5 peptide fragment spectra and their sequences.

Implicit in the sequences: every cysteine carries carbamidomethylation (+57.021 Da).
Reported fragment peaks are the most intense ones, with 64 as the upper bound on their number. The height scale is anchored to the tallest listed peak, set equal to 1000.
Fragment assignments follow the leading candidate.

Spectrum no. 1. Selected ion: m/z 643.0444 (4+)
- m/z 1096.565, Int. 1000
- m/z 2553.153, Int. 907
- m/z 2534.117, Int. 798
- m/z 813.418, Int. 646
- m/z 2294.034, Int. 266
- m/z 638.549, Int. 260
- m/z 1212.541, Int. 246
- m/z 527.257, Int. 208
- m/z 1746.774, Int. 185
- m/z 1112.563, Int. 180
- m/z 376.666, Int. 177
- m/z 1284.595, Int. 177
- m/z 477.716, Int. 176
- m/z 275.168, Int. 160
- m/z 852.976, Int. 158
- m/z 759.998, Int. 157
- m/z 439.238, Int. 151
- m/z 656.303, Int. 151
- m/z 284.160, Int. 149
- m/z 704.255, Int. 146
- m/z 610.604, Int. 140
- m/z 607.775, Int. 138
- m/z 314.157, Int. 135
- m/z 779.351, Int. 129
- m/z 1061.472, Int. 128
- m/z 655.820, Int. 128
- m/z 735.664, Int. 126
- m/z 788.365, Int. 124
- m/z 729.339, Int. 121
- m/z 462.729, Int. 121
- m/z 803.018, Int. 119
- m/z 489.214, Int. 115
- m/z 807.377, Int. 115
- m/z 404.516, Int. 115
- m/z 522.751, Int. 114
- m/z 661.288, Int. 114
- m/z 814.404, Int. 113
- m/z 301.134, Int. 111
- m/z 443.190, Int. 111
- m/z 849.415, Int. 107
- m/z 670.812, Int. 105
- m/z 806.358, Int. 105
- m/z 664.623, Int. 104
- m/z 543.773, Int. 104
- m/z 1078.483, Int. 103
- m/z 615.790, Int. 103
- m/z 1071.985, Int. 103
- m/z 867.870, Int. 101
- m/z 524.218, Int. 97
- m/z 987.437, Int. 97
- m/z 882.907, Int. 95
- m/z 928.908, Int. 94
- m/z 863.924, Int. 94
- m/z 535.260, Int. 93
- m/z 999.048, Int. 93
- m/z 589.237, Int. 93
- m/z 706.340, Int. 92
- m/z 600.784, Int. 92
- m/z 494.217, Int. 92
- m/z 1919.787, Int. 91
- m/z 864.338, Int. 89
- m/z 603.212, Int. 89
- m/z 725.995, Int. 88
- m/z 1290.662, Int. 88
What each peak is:
m/z 2294.034: y19
m/z 638.549: prec-H2O⁴⁺
m/z 1212.541: b10-NH3
m/z 1746.774: b15-NH3
m/z 275.168: y2
m/z 656.303: b11-NH3²⁺
m/z 655.820: b11-H2O²⁺
m/z 788.365: b13-NH3²⁺
m/z 489.214: y8²⁺
m/z 670.812: y11²⁺
m/z 806.358: y6
m/z 1078.483: y9
m/z 706.340: b6
What it could be:
1. QFTTLDRDHDVYTGNCAHYQK: 0.90
Bonds covered: 7 of 20
Source protein: Angiopoietin-related protein 2 (ANGPTL2, Q9UKU9)
Residues: 415-435

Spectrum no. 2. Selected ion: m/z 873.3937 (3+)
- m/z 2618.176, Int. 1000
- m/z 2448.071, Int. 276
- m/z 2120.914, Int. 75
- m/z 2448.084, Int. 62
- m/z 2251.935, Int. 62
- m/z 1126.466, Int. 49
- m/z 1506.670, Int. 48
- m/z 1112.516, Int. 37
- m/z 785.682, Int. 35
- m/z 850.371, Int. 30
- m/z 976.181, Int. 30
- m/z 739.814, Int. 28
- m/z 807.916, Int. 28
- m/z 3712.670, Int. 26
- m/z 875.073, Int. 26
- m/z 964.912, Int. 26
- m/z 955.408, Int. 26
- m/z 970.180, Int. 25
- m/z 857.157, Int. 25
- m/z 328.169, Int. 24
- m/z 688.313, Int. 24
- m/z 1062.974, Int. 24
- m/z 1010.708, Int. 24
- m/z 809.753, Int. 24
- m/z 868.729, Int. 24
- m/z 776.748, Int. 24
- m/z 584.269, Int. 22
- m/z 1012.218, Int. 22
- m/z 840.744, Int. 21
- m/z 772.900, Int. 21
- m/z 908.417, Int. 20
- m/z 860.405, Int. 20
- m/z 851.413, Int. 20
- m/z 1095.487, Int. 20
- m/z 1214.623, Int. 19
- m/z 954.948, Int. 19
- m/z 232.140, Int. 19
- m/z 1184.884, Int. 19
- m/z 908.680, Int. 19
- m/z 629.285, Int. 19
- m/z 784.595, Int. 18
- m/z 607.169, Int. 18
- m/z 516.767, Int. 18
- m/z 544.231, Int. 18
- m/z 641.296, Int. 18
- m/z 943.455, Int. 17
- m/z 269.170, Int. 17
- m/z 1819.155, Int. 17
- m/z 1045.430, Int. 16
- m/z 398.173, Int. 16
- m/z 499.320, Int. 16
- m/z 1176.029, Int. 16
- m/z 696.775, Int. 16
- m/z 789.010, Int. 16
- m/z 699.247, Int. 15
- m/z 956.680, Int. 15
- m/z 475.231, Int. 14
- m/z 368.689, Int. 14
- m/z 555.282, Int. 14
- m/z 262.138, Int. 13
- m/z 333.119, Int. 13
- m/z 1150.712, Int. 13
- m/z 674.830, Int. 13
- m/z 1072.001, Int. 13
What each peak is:
m/z 2618.176: prec
m/z 2448.071: y22
m/z 2120.914: y19
m/z 2251.935: y20
m/z 1126.466: y20²⁺
m/z 1506.670: b14
m/z 1112.516: y10
m/z 850.371: y8
m/z 955.408: y17-NH3²⁺
m/z 328.169: internal-PVM
m/z 688.313: b13²⁺
m/z 908.417: b9
m/z 1095.487: y10-NH3
m/z 1176.029: y21²⁺
m/z 475.231: y9²⁺
m/z 262.138: y2
What it could be:
1. GIPVMGHSEGICHMYVDSEASVDK: 0.90
Bonds covered: 10 of 23
Source protein: Delta-1-pyrroline-5-carboxylate synthase (ALDH18A1, P54886)
Residues: 573-596

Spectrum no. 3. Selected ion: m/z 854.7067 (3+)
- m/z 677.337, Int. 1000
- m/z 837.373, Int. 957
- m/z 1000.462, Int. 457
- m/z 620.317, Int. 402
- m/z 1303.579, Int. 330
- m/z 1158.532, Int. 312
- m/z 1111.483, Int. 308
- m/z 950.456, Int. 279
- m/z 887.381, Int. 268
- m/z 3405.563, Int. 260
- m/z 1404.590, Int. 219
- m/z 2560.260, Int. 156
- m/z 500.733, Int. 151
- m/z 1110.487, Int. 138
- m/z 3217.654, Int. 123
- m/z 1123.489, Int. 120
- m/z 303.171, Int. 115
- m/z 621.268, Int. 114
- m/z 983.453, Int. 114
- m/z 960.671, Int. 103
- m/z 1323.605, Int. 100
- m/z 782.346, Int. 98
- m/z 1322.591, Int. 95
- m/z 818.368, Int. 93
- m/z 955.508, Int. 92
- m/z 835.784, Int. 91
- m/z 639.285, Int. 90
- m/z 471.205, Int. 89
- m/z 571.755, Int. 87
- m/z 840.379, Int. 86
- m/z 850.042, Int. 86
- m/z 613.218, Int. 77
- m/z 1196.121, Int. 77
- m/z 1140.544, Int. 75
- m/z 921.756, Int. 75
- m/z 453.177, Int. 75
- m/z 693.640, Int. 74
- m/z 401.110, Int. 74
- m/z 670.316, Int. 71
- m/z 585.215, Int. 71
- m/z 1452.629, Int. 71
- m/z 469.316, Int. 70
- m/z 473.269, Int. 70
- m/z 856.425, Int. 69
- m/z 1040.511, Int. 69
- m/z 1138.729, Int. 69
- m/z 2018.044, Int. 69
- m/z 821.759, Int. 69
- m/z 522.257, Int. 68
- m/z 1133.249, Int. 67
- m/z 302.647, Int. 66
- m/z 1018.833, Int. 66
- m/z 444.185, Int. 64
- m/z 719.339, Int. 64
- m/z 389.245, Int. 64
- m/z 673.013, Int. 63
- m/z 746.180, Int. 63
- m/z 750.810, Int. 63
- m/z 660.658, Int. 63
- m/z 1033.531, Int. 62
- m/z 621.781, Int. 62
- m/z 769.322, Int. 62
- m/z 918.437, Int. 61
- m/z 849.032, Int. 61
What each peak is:
m/z 677.337: y6
m/z 837.373: y7
m/z 1000.462: b8
m/z 620.317: y5
m/z 1303.579: b11-H2O
m/z 1158.532: b10
m/z 950.456: y8
m/z 887.381: b7
m/z 1404.590: y11
m/z 500.733: b8²⁺
m/z 1110.487: y9
m/z 621.268: y10²⁺
m/z 1452.629: b12
m/z 469.316: internal-KNLI
m/z 849.032: prec-NH3³⁺
What it could be:
1. [Gln->pyro-Glu]-QMECKNLIGTYMCICGPGYQR: 0.90
Bonds covered: 9 of 20
Source protein: Fibrillin-1 (FBN1, P35555)
Residues: 2262-2282

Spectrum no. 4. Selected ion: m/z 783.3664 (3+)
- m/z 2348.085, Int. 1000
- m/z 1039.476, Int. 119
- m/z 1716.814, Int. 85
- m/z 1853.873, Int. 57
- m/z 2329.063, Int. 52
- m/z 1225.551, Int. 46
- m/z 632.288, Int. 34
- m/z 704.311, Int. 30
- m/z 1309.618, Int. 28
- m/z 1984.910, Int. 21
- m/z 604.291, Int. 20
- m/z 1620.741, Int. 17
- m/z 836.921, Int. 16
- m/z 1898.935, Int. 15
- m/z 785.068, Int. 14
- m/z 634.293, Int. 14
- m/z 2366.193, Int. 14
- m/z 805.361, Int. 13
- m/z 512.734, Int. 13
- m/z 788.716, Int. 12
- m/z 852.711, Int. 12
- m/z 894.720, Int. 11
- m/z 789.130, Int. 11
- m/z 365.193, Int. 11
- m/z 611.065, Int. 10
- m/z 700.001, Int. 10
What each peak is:
m/z 2348.085: prec
m/z 1039.476: y9
m/z 1716.814: y15
m/z 1853.873: y16
m/z 1225.551: y10
m/z 632.288: b5
m/z 704.311: y6
m/z 1309.618: b11
m/z 1984.910: y17
m/z 604.291: a5
m/z 805.361: y7
m/z 512.734: b9²⁺
m/z 700.001: y18³⁺
What it could be:
1. YSIMHPGTHVWPHTGPTNCR: 0.90
Bonds covered: 9 of 19
Source protein: Aspartyl/asparaginyl beta-hydroxylase (ASPH, Q12797)
Residues: 667-686

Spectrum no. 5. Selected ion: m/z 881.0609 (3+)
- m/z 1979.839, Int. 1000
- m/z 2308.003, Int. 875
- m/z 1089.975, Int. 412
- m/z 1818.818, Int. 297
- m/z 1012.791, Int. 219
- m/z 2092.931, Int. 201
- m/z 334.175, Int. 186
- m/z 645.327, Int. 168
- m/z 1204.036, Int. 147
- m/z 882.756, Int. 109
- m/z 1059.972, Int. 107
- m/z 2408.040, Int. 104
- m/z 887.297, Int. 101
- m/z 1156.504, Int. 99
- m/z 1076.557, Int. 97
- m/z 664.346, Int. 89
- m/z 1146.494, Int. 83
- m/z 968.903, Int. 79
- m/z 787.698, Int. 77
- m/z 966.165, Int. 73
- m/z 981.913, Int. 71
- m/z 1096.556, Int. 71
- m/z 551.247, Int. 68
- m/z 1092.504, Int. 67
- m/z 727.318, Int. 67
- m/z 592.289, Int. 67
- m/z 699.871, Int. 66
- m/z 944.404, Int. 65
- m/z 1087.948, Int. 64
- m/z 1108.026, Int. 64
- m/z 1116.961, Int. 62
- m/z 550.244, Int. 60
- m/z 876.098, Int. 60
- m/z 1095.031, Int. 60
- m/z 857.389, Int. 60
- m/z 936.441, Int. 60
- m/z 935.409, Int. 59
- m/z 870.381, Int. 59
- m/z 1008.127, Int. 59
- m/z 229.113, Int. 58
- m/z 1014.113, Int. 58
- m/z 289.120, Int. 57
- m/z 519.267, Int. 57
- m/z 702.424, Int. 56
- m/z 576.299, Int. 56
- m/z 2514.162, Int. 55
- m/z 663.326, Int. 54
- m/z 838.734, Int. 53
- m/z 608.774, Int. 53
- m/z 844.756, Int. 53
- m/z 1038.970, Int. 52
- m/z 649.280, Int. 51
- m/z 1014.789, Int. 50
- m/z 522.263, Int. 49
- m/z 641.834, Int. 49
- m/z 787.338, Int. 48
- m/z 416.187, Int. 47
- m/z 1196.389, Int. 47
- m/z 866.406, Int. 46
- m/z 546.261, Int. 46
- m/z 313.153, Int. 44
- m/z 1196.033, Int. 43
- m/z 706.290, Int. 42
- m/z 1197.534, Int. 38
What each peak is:
m/z 2308.003: y19
m/z 1089.975: y18²⁺
m/z 1818.818: y15
m/z 334.175: b3
m/z 645.327: b6-H2O
m/z 1204.036: y20²⁺
m/z 550.244: b5
m/z 857.389: y14-H2O²⁺
m/z 663.326: b6
m/z 866.406: y14²⁺
What it could be:
1. AYVESICSNNFDSFLHETHENK: 0.90
Bonds covered: 7 of 21
Source protein: Zinc finger CCCH-type antiviral protein 1 (ZC3HAV1, Q7Z2W4)
Residues: 792-813

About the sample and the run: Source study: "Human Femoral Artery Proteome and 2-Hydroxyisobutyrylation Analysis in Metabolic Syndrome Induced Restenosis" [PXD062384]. This sample is of Homo sapiens origin. Tissue ground in liquid nitrogen, lysed in Triton X-100 buffer with protease inhibitors, acetone precipitated, trypsin digested, reduced and alkylated, desalted on Strata X SPE; Khib peptide enrichment for the modification analysis; timsTOF Pro LC-MS/MS. Proteins were digested with trypsin. Spectra from timsTOF Pro. The software merged each recognised isotope cluster into one peak at charge 1.